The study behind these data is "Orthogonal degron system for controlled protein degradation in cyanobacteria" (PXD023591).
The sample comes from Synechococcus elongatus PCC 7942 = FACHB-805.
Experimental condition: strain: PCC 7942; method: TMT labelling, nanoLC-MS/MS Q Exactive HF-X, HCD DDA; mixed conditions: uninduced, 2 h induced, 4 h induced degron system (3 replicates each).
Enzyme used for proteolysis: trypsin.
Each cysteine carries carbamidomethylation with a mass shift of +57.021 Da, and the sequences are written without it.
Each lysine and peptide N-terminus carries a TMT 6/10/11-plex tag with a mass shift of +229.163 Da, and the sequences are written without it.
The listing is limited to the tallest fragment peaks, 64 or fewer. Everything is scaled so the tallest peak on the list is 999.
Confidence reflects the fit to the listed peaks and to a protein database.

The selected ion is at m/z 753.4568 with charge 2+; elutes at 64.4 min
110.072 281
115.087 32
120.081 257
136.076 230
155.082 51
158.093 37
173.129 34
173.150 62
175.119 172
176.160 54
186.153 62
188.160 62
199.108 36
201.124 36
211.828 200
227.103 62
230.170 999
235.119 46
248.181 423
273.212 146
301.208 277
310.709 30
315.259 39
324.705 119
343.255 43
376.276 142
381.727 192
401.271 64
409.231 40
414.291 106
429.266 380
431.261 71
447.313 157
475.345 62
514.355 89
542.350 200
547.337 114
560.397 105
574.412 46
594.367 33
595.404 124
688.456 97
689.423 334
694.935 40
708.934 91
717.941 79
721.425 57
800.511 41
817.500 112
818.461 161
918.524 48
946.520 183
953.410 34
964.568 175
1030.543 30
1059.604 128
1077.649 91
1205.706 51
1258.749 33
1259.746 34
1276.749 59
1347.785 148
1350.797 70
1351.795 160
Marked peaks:
- immonium F, 120.081
- whole tag, 230.170
- a1, 273.212
- b1, 301.208
- a2, 401.271
- b2, 429.266
- y2, 447.313
- a3, 514.355
- b3, 542.350
- y3, 560.397
- y4, 688.456
- b4, 689.423
- b8²⁺, 708.934
- y5, 817.500
- b5, 818.461
- a6, 918.524
- b6, 946.520
- y6, 964.568
- b7, 1059.604
- y7, 1077.649
- y8, 1205.706
Best hit: AQIFEQLKA [confident]
Error: -1.9 ppm; Protein match: Small ribosomal subunit protein bS16 (rpsP, Q31MB7); Taxon: Synechococcus elongatus; Measured neutral mass: 1504.899 Da; Residues whose order the peaks leave open: none